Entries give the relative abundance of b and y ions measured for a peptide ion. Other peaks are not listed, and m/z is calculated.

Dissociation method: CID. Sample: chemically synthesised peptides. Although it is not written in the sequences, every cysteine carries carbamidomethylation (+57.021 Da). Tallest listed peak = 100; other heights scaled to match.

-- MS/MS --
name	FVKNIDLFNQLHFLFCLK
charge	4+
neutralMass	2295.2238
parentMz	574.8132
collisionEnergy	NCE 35
No., m/z, intensità, assegnazione
1, 188.123, 1, b(3)^2
2, 245.145, 1, b(4)^2
3, 247.144, 8, b(2)
4, 260.197, 1, y(2)
5, 284.152, 1, y(4)^2
6, 322.174, 1, y(7)^3
7, 359.200, 25, b(6)^2
8, 375.239, 1, b(3)
9, 414.228, 1, y(6)^2
10, 415.742, 12, b(7)^2
11, 420.228, 1, y(3)
12, 440.569, 4, y(10)^3
13, 482.757, 2, y(7)^2
14, 489.592, 36, y(11)^3
15, 539.299, 14, y(8)^2
16, 539.624, 14, b(13)^3
17, 546.298, 5, b(9)^2
18, 565.629, 8, y(13)^3
19, 567.296, 3, y(4)
20, 602.366, 4, b(5)
21, 603.324, 8, y(14)^3
22, 603.329, 8, y(9)^2
23, 610.327, 3, b(10)^2
24, 626.342, 1, b(15)^3
25, 641.338, 1, y(15)^3
26, 660.350, 96, y(10)^2
27, 680.380, 2, y(5)
28, 684.036, 22, y(16)^3
29, 717.380, 38, b(17)^3
30, 717.393, 38, b(6)
31, 733.884, 100, y(11)^2
32, 790.426, 58, y(12)^2
33, 808.933, 1, b(13)^2
34, 827.448, 2, y(6)
35, 830.477, 12, b(7)
36, 847.940, 11, y(13)^2
37, 865.475, 1, b(14)^2
38, 904.482, 1, y(14)^2
39, 939.009, 1, b(15)^2
40, 964.507, 1, y(7)
41, 977.545, 1, b(8)
42, 1019.024, 1, b(16)^2
43, 1075.566, 1, b(17)^2
44, 1077.591, 1, y(8)
45, 1091.588, 1, b(9)
46, 1205.650, 1, y(9)
47, 1319.693, 1, y(10)

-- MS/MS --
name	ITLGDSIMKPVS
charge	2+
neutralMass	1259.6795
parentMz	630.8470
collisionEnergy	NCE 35
No., m/z, intensità, assegnazione
1, 205.118, 1, y(2)
2, 215.139, 12, b(2)
3, 302.171, 55, y(3)
4, 328.223, 1, b(3)
5, 381.215, 1, y(7)^2
6, 385.245, 6, b(4)
7, 430.266, 54, y(4)
8, 467.239, 1, y(9)^2
9, 480.265, 2, b(9)^2
10, 500.271, 25, b(5)
11, 523.781, 35, y(10)^2
12, 528.792, 11, b(10)^2
13, 561.307, 71, y(5)
14, 574.305, 18, y(11)^2
15, 578.326, 62, b(11)^2
16, 587.304, 20, b(6)
17, 674.391, 21, y(6)
18, 700.388, 41, b(7)
19, 761.423, 36, y(7)
20, 831.428, 47, b(8)
21, 876.450, 21, y(8)
22, 933.471, 56, y(9)
23, 959.523, 100, b(9)
24, 1046.555, 48, y(10)
25, 1056.576, 1, b(10)
26, 1147.603, 6, y(11)
27, 1155.644, 5, b(11)

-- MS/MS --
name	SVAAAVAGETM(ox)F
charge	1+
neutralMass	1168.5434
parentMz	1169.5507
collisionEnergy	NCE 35
No., m/z, intensità, assegnazione
1, 400.219, 3, b(5)
2, 414.169, 7, y(3)
3, 499.287, 15, b(6)
4, 543.212, 2, y(4)
5, 570.325, 26, b(7)
6, 600.233, 16, y(5)
7, 627.346, 12, b(8)
8, 671.271, 100, y(6)
9, 756.389, 56, b(9)
10, 770.339, 34, y(7)
11, 841.376, 31, y(8)
12, 857.436, 49, b(10)
13, 912.413, 29, y(9)
14, 983.450, 31, y(10)
15, 1004.472, 81, b(11)

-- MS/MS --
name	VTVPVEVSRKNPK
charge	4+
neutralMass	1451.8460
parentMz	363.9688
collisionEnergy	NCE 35
No., m/z, intensità, assegnazione
1, 147.113, 3, y(1)
2, 162.773, 1, y(4)^3
3, 179.608, 1, y(3)^2
4, 201.123, 11, b(2)
5, 243.655, 1, y(4)^2
6, 244.166, 2, y(2)
7, 276.840, 12, y(7)^3
8, 300.192, 2, b(3)
9, 319.854, 4, y(8)^3
10, 321.706, 1, y(5)^2
11, 358.208, 1, y(3)
12, 365.889, 1, b(10)^3
13, 385.228, 65, y(10)^3
14, 397.245, 19, b(4)
15, 414.756, 35, y(7)^2
16, 418.251, 81, y(11)^3
17, 451.933, 14, y(12)^3
18, 479.277, 100, y(8)^2
19, 484.282, 1, b(9)^2
20, 486.303, 1, y(4)
21, 496.313, 11, b(5)
22, 528.812, 4, y(9)^2
23, 548.330, 18, b(10)^2
24, 577.338, 34, y(10)^2
25, 605.351, 1, b(11)^2
26, 625.356, 2, b(6)
27, 642.405, 1, y(5)
28, 811.456, 1, b(8)
29, 828.505, 1, y(7)

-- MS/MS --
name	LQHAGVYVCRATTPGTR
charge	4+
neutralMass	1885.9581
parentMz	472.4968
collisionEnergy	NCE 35
No., m/z, intensità, assegnazione
1, 167.098, 1, y(3)^2
2, 175.119, 4, y(1)
3, 190.108, 1, b(3)^2
4, 215.624, 65, y(4)^2
5, 242.150, 5, b(2)
6, 254.137, 4, b(5)^2
7, 266.148, 6, y(5)^2
8, 276.167, 3, y(2)
9, 287.163, 1, y(8)^3
10, 303.672, 12, b(6)^2
11, 333.188, 16, y(3)
12, 340.507, 4, y(9)^3
13, 352.190, 3, y(7)^2
14, 373.529, 16, y(10)^3
15, 379.209, 6, b(3)
16, 385.203, 19, b(7)^2
17, 395.538, 2, b(10)^3
18, 419.217, 7, b(11)^3
19, 427.884, 59, y(11)^3
20, 430.241, 99, y(4)
21, 434.737, 19, b(8)^2
22, 450.246, 20, b(4)
23, 452.900, 61, b(12)^3
24, 460.907, 53, y(12)^3
25, 486.582, 6, b(13)^3
26, 503.593, 2, y(14)^3
27, 507.267, 6, b(5)
28, 510.256, 92, y(9)^2
29, 514.753, 7, b(9)^2
30, 518.933, 3, b(14)^3
31, 531.289, 12, y(5)
32, 537.940, 12, b(15)^3
33, 549.279, 16, y(15)^3
34, 559.790, 100, y(10)^2
35, 591.965, 10, y(16)^3
36, 592.803, 12, b(10)^2
37, 606.336, 35, b(6)
38, 628.322, 10, b(11)^2
39, 632.336, 8, y(6)
40, 641.322, 81, y(11)^2
41, 678.846, 28, b(12)^2
42, 690.856, 2, y(12)^2
43, 703.373, 1, y(7)
44, 719.367, 2, y(13)^2
45, 729.370, 70, b(13)^2
46, 769.399, 20, b(7)
47, 806.407, 1, b(15)^2
48, 859.474, 1, y(8)
49, 868.468, 2, b(8)
50, 1028.498, 1, b(9)

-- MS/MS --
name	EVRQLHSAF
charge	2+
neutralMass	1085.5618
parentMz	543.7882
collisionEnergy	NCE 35
No., m/z, intensità, assegnazione
1, 166.086, 12, y(1)
2, 229.118, 2, b(2)
3, 231.111, 3, y(4)^2
4, 237.123, 2, y(2)
5, 257.143, 1, b(4)^2
6, 324.155, 4, y(3)
7, 382.214, 23, b(6)^2
8, 385.219, 3, b(3)
9, 425.730, 38, b(7)^2
10, 461.214, 100, y(4)
11, 461.249, 100, b(8)^2
12, 479.267, 36, y(8)^2
13, 513.278, 21, b(4)
14, 574.298, 1, y(5)
15, 626.362, 17, b(5)
16, 702.357, 3, y(6)
17, 763.421, 15, b(6)
18, 850.453, 2, b(7)
19, 858.458, 3, y(7)
20, 921.490, 7, b(8)
21, 957.526, 2, y(8)

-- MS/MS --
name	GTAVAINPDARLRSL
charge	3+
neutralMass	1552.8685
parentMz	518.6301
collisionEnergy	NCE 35
No., m/z, intensità, assegnazione
1, 159.076, 1, b(2)
2, 188.121, 1, y(3)^2
3, 219.134, 1, y(2)
4, 230.114, 3, b(3)
5, 329.182, 15, b(4)
6, 358.232, 10, y(6)^2
7, 375.235, 1, y(3)
8, 400.219, 15, b(5)
9, 415.746, 1, y(7)^2
10, 464.272, 11, y(8)^2
11, 488.319, 1, y(4)
12, 521.294, 4, y(9)^2
13, 533.786, 1, b(11)^2
14, 577.836, 66, y(10)^2
15, 590.328, 1, b(12)^2
16, 613.354, 100, y(11)^2
17, 627.346, 2, b(7)
18, 662.888, 34, y(12)^2
19, 668.378, 1, b(13)^2
20, 698.407, 25, y(13)^2
21, 711.894, 3, b(14)^2
22, 715.457, 1, y(6)
23, 724.399, 1, b(8)
24, 830.484, 1, y(7)
25, 839.426, 1, b(9)
26, 910.463, 1, b(10)
27, 927.537, 1, y(8)

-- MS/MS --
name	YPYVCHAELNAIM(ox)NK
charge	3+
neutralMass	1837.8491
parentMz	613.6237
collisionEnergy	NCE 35
No., m/z, intensità, assegnazione
1, 204.599, 1, y(3)^2
2, 261.123, 11, b(2)
3, 261.141, 11, y(4)^2
4, 261.156, 11, y(2)
5, 353.681, 2, y(6)^2
6, 408.191, 8, y(3)
7, 410.676, 11, b(6)^2
8, 424.187, 5, b(3)
9, 446.195, 11, b(7)^2
10, 474.745, 1, y(8)^2
11, 510.716, 20, b(8)^2
12, 521.275, 21, y(4)
13, 523.255, 5, b(4)
14, 567.258, 20, b(9)^2
15, 578.793, 14, y(10)^2
16, 592.312, 57, y(5)
17, 624.279, 7, b(10)^2
18, 658.808, 16, y(11)^2
19, 659.798, 24, b(11)^2
20, 683.286, 2, b(5)
21, 706.355, 27, y(6)
22, 708.342, 22, y(12)^2
23, 716.340, 3, b(12)^2
24, 789.858, 100, b(13)^2
25, 789.874, 100, y(13)^2
26, 819.439, 14, y(7)
27, 820.345, 18, b(6)
28, 838.400, 47, y(14)^2
29, 846.879, 3, b(14)^2
30, 891.382, 1, b(7)
31, 948.482, 10, y(8)
32, 1019.519, 3, y(9)
33, 1020.424, 5, b(8)
34, 1133.508, 1, b(9)
35, 1156.578, 1, y(10)
36, 1247.551, 1, b(10)
37, 1316.609, 1, y(11)
38, 1318.589, 1, b(11)
39, 1415.677, 1, y(12)
40, 1431.673, 1, b(12)

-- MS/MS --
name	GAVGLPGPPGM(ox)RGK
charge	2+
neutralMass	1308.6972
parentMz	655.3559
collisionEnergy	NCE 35
No., m/z, intensità, assegnazione
1, 204.134, 1, y(2)
2, 228.134, 2, b(3)
3, 285.156, 6, b(4)
4, 360.235, 1, y(3)
5, 379.703, 8, y(7)^2
6, 398.240, 15, b(5)
7, 408.213, 1, y(8)^2
8, 456.740, 48, y(9)^2
9, 495.293, 2, b(6)
10, 507.271, 1, y(4)
11, 513.282, 3, y(10)^2
12, 541.792, 10, y(11)^2
13, 552.314, 3, b(7)
14, 553.792, 1, b(12)^2
15, 564.292, 1, y(5)
16, 582.303, 1, b(13)^2
17, 591.327, 9, y(12)^2
18, 626.845, 1, y(13)^2
19, 649.367, 1, b(8)
20, 661.345, 2, y(6)
21, 746.420, 1, b(9)
22, 758.398, 10, y(7)
23, 803.441, 1, b(10)
24, 815.419, 6, y(8)
25, 912.472, 100, y(9)
26, 950.476, 1, b(11)
27, 1025.556, 1, y(10)
28, 1082.578, 2, y(11)
29, 1106.578, 1, b(12)
30, 1163.599, 1, b(13)
31, 1181.646, 1, y(12)

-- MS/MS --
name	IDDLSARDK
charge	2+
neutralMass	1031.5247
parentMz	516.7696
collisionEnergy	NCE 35
No., m/z, intensità, assegnazione
1, 147.113, 1, y(1)
2, 229.118, 10, b(2)
3, 245.143, 1, y(4)^2
4, 262.140, 3, y(2)
5, 288.659, 2, y(5)^2
6, 344.145, 31, b(3)
7, 345.201, 14, y(6)^2
8, 386.203, 1, b(7)^2
9, 402.714, 100, y(7)^2
10, 418.241, 4, y(3)
11, 443.717, 2, b(8)^2
12, 457.229, 4, b(4)
13, 460.228, 42, y(8)^2
14, 489.278, 17, y(4)
15, 544.261, 2, b(5)
16, 576.310, 50, y(5)
17, 615.298, 1, b(6)
18, 689.394, 24, y(6)
19, 771.400, 6, b(7)
20, 804.421, 22, y(7)
21, 886.427, 15, b(8)
22, 919.448, 10, y(8)

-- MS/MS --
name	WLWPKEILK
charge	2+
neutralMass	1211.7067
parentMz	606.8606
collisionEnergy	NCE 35
No., m/z, intensità, assegnazione
1, 260.197, 3, y(2)
2, 300.171, 25, b(2)
3, 315.713, 1, y(5)^2
4, 356.202, 1, b(5)^2
5, 364.239, 1, y(6)^2
6, 373.281, 4, y(3)
7, 420.724, 1, b(6)^2
8, 457.279, 73, y(7)^2
9, 477.266, 1, b(7)^2
10, 486.250, 18, b(3)
11, 502.324, 6, y(4)
12, 513.821, 6, y(8)^2
13, 533.808, 3, b(8)^2
14, 583.303, 3, b(4)
15, 630.419, 3, y(5)
16, 711.398, 1, b(5)
17, 727.471, 100, y(6)
18, 840.440, 5, b(6)
19, 913.551, 91, y(7)
20, 953.524, 5, b(7)
21, 1026.635, 5, y(8)
22, 1066.608, 14, b(8)

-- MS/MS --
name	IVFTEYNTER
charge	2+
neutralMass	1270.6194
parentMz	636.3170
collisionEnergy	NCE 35
No., m/z, intensità, assegnazione
1, 213.160, 15, b(2)
2, 304.162, 4, y(2)
3, 360.228, 11, b(3)
4, 405.209, 6, y(3)
5, 406.183, 1, y(6)^2
6, 461.276, 6, b(4)
7, 519.252, 13, y(4)
8, 530.241, 55, y(8)^2
9, 579.775, 3, y(9)^2
10, 590.318, 21, b(5)
11, 682.315, 51, y(5)
12, 753.382, 6, b(6)
13, 811.358, 19, y(6)
14, 867.425, 5, b(7)
15, 912.406, 32, y(7)
16, 968.472, 2, b(8)
17, 1059.474, 100, y(8)
18, 1097.515, 3, b(9)
19, 1158.543, 1, y(9)

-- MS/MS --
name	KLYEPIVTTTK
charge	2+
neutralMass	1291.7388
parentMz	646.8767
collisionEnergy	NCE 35
No., m/z, intensità, assegnazione
1, 242.186, 8, b(2)
2, 248.160, 4, y(2)
3, 275.166, 1, y(5)^2
4, 316.176, 1, b(5)^2
5, 331.708, 1, y(6)^2
6, 349.208, 4, y(3)
7, 372.718, 1, b(6)^2
8, 380.234, 1, y(7)^2
9, 405.250, 5, b(3)
10, 422.252, 1, b(7)^2
11, 444.755, 1, y(8)^2
12, 450.256, 15, y(4)
13, 472.776, 1, b(8)^2
14, 523.300, 1, b(9)^2
15, 526.287, 1, y(9)^2
16, 534.292, 16, b(4)
17, 549.324, 7, y(5)
18, 573.824, 1, b(10)^2
19, 582.829, 2, y(10)^2
20, 631.345, 1, b(5)
21, 662.408, 2, y(6)
22, 744.429, 5, b(6)
23, 759.461, 97, y(7)
24, 843.497, 13, b(7)
25, 888.504, 32, y(8)
26, 944.545, 6, b(8)
27, 1045.593, 7, b(9)
28, 1051.567, 100, y(9)
29, 1146.641, 8, b(10)
30, 1164.651, 65, y(10)